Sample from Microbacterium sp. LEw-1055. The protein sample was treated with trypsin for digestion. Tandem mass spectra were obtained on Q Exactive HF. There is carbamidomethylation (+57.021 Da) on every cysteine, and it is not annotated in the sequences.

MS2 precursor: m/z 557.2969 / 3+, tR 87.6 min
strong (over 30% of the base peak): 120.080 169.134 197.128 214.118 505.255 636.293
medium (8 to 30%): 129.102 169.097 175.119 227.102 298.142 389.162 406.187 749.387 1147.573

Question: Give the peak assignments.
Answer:
y5+ 636.29
internal PV-CO 169.13
internal PV 197.13
y4+ 505.26
b2+ 214.12
y3+ 406.19
y1+ 175.12
internal PEA 298.14
y6+ 749.39
internal PE 227.10
y3-NH3+ 389.16

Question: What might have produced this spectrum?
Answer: VNPVIPEATLMVCAR - 99%

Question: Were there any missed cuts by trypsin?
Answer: No missed sites.

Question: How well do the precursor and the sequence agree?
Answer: theoretical_mz=557.2970; error=-0.2 ppm.

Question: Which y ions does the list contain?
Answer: y1, y3, y4, y5 and y6.